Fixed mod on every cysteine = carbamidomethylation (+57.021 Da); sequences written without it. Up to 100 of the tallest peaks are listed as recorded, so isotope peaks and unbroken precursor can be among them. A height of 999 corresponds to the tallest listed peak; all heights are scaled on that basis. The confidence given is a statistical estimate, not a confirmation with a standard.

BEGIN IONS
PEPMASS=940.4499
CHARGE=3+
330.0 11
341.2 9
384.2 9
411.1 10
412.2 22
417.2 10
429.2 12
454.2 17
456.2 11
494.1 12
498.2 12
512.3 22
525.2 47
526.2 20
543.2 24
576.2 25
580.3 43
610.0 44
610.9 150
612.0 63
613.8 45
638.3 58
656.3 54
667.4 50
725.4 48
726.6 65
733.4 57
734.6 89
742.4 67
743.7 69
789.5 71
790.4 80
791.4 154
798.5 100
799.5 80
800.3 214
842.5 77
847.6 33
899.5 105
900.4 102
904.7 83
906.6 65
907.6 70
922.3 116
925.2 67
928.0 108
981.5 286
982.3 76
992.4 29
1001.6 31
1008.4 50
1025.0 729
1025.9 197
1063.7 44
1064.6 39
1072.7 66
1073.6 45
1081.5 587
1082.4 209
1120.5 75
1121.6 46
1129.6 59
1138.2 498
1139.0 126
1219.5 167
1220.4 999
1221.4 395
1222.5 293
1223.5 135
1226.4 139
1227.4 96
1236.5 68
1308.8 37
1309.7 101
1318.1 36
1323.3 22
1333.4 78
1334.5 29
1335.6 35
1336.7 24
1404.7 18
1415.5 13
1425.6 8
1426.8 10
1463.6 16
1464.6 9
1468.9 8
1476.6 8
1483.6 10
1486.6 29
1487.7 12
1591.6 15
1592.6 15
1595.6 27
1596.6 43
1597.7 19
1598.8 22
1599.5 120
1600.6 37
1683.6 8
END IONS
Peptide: GTK(+8)QEEFESIEEALPDTDVLYMTR(+10) [85%] / another sequence or form [15%]
Mods: a heavy SILAC label on K3 and a heavy SILAC label on R24 | Elemental formula: C109[13C]12H189N23[15N]6O45S | Calculated monoisotopic mass: 2818.3338 Da | Precursor error: -2.1 ppm | Intensity explained: 29% | Bonds covered: 7 of 23 | Protein match: Multifunctional protein CAD (CAD, P27708) | Organism: Homo sapiens | Observed mass: 2818.328 Da | Order not shown by the fragments: G1-E12, P15-D16, D18-L20, Y21-T23
Peak annotations: 580.3 [y4]; 907.6 [y7]; 1008.4 [y8]; 1220.4 [y10]; 610.9 [y10^2]; 667.4 [y11^2]; 1404.7 [y12]; 1486.6 [b13]; 1599.5 [b14]; 906.6 [b16^2]; 1120.5 [b20^2]; 1318.1 [b23^2]; 791.4 [b14-18^2]; 1129.6 [a10]; 800.3 [b14^2 or a7]; 1221.4 [y10 iso1]; 1487.7 [b13 iso1]; 1600.6 [b14 iso1]

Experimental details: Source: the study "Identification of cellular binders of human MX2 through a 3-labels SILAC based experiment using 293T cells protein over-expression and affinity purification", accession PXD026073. Sample organism: Homo sapiens. The study searches for cellular proteins that bind the interferon-induced antiviral protein MX2 in human 293T cells. Tagged MX2, MX1, the MX2 R11-13A mutant, GFP or GFP fused to the MX2 amino-terminal domain, or empty vector were over-expressed in cells labelled by 3-plex SILAC, affinity purified, pooled and compared by binding protein ratios. Sample conditions: strain: 293T; material: cell lysate; extract: streptavidin affinity purification. Enzyme used for proteolysis: trypsin. What were the spectra measured on? LTQ Orbitrap Velos. Fragments were measured at unit resolution, so match them within 0.5 m/z.